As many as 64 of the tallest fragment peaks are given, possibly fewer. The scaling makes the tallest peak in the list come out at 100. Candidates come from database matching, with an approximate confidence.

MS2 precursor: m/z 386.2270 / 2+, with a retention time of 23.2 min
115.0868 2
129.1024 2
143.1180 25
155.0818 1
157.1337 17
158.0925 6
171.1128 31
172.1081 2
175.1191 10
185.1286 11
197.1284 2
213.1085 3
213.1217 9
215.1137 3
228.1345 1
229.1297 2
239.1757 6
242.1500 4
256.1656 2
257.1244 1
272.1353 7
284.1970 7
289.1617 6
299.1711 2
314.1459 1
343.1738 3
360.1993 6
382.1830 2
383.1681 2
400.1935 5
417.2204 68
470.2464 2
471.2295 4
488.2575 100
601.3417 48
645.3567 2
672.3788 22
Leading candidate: GLIAAGGGR - 80%; or GLIAGAGGR - 15%
Neutral mass: 770.439 Da
Ions assigned for the first candidate: 143.1180: a2+, 157.1337: internal-IA-CO, 158.0925: y1-NH3+, 171.1128: b2+, 175.1191: y1+, 185.1286: internal-IA, 215.1137: y2-NH3+, 256.1656: internal-IAA, 257.1244: internal-AAGG, 272.1353: y3-NH3+, 284.1970: b3+, 289.1617: y3+, 400.1935: y5-NH3+, 417.2204: y5+, 471.2295: y6-NH3+, 488.2575: y6+, 601.3417: y7+

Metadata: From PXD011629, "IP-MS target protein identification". Sample details: material: SDS-PAGE gel band of immunoprecipitate; treatment: immunoprecipitation with monoclonal antibody; extract: antibody pull-down, in-gel digest. Digestion: trypsin. Tandem mass spectra were obtained by HCD.